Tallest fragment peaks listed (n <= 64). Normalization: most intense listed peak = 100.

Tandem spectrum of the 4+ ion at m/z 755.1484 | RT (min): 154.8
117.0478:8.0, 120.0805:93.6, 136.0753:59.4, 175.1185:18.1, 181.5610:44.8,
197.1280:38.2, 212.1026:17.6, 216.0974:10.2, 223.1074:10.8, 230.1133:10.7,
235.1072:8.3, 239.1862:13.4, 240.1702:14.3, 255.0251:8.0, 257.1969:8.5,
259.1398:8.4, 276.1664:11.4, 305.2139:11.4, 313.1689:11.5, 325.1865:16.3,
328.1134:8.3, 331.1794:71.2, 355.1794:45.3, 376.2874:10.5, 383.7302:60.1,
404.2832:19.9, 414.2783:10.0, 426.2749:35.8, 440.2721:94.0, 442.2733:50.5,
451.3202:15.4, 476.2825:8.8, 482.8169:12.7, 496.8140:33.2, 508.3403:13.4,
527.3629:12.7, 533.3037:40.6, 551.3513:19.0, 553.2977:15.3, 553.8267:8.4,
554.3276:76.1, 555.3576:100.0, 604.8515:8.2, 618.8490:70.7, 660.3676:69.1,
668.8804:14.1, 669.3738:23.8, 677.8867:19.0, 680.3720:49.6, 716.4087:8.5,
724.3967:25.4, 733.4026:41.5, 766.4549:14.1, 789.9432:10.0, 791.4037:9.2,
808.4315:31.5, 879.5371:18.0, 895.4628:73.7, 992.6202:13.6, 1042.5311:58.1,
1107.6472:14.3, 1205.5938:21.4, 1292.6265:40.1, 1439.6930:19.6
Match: [TMTpro]-HLPNLLDETQIFSYFSQFGTVTR
Posterior probability: 99%
Runners-up: n/a
Elemental formula: C133[13C]7H210N32[15N]2O40 | Calculated monoisotopic mass: 3016.5619 Da | Precursor error: +0.9 ppm | Explained intensity: 75% | Bond coverage: 20 of 22
Ion assignments: 120.0805 imm. F, 136.0753 imm. Y, 175.1185 y1, 212.1026 PN internal, 216.0974 SQ internal, 230.1133 TQ internal, 235.1072 FS internal, 259.1398 y2-NH3, 276.1664 y2, 305.2139 intact tag, 325.1865 LPN internal, 383.7302 b4++, 414.2783 a1, 440.2721 b5++, 442.2733 b1, 476.2825 y4, 496.8140 b6++, 527.3629 a2, 533.3037 y5, 553.2977 PNLLD internal, 554.3276 b7++, 555.3576 b2, 618.8490 b8++, 660.3676 b9-H2O++, 669.3738 b9++, 680.3720 y6, 724.3967 b10-H2O++, 733.4026 b10++, 766.4549 b4, 789.9432 b11++, 791.4037 y7-NH3, 808.4315 y7, 879.5371 b5, 895.4628 y8, 992.6202 b6, 1042.5311 y9, 1107.6472 b7, 1205.5938 y10, 1292.6265 y11, 1439.6930 y12

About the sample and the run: This one is from Homo sapiens. Digestion of the proteins employed trypsin. Tandem mass spectra were obtained on Orbitrap Eclipse by means of HCD fragmentation.